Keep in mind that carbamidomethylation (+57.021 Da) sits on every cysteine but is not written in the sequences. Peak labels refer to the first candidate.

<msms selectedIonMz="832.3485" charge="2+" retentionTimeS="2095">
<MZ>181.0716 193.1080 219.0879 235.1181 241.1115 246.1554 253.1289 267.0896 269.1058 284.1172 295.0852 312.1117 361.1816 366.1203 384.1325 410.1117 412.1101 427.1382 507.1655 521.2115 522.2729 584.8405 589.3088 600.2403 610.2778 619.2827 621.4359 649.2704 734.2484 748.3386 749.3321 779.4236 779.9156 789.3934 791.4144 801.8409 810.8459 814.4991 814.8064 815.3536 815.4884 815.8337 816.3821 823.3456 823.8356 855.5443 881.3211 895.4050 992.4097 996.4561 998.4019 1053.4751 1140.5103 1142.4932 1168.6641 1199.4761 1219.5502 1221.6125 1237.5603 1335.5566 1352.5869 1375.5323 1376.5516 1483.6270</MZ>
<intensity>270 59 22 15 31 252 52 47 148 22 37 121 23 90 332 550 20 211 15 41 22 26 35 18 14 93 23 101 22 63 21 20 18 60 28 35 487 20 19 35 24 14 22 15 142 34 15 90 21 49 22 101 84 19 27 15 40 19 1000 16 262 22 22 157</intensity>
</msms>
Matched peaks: {"b1": 181.0716, "y2": 246.1554, "a2": 284.1172, "b2": 312.1117, "y3": 361.1816, "b3": 427.1382, "y4": 521.2115, "y11-H2O++": 610.2778, "y11++": 619.2827, "y5": 649.2704, "y6": 748.3386, "parent-H2O++": 823.3456, "parent-NH3++": 823.8356, "y7": 895.4050, "y8": 996.4561, "y9": 1053.4751, "y10": 1140.5103, "y11-H2O": 1219.5502, "y11": 1237.5603, "y12-NH3": 1335.5566, "y12": 1352.5869, "y13": 1483.6270}
Top candidate: (carb)-HMDPSGTFVQCDAR
P(correct): 99%
Molecular formula: C67H102N22O24S2
Theoretical neutral mass: 1662.6879 Da
Mass error: -3.3 ppm
Cleavages seen: 12 of 13
Taxon: Homo sapiens
Neutral mass: 1662.682 Da

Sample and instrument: The origin of the sample is Homo sapiens. Frag. method: HCD.